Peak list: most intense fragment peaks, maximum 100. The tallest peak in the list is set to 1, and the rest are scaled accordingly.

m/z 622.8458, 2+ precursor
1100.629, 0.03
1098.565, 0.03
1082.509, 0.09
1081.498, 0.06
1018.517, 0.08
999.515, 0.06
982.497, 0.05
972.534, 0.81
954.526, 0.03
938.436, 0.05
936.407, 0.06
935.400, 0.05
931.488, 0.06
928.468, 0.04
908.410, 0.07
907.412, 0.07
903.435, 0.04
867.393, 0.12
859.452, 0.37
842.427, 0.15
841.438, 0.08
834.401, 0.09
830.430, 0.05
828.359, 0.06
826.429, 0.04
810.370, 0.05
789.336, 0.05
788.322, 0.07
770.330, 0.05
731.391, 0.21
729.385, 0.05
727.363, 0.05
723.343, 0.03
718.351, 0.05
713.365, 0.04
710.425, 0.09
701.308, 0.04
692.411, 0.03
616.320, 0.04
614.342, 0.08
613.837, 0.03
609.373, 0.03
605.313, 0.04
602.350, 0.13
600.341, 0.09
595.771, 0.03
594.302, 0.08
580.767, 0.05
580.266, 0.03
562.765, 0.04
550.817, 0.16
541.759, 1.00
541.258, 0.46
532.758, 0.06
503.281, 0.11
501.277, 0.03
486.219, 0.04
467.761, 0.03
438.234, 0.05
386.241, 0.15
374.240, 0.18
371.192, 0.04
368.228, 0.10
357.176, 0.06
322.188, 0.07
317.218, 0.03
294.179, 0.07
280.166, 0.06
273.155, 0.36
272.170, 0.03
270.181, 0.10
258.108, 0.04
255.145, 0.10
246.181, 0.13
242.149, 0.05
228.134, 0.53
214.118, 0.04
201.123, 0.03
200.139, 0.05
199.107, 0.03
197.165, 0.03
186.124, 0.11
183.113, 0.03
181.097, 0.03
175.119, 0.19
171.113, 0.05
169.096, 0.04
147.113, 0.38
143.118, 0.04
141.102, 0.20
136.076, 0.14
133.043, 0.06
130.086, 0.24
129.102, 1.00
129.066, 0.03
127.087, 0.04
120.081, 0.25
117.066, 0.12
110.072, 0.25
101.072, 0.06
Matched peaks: 147.113 [y(1) +K]; 246.181 [y(2) +V]; 317.218 [y(3) +A]; 374.240 [y(4) +G]; 503.281 [y(5) +E]; 602.350 [y(6) +V]; 731.391 [y(7) +E]; 859.452 [y(8) +Q]; 972.534 [y(9) +L]; 1100.629 [y(10) +K]; 550.817 [y(10)++]; 273.155 [b(2) +[Carbamidomethyl]-SK]; 386.241 [b(3) +L]; 928.468 [b(8)]; 999.515 [b(9) +A]; 129.102 [y(1)-H2O]; 130.086 [y(1)-NH3]; 841.438 [y(8)-H2O]; 842.427 [y(8)-NH3]; 954.526 [y(9)-H2O]; 255.145 [b(2)-H2O]; 368.228 [b(3)-H2O]; 117.066 [a(1)]; 613.837 [parent-H2O++]; 228.134 [int(GAV)]; 258.108 [int(EGA)]; 357.176 [int(QEV)]; 371.192 [int(LQE)]; 486.219 [int(QEVE)]; 101.072 [immonium Q]
Potential peptides:
- [Carbamidomethyl]-SKLQEVEGAVK (moderate, 80%)
- none of these (very weak, 20%)
Measured neutral mass: 1243.677 Da

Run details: Organism: Mus musculus. Sample details: genotype: wild type; material: bladder; extract: integral membrane fraction (carbonate-extracted); time: adult. The proteins had been digested by trypsin.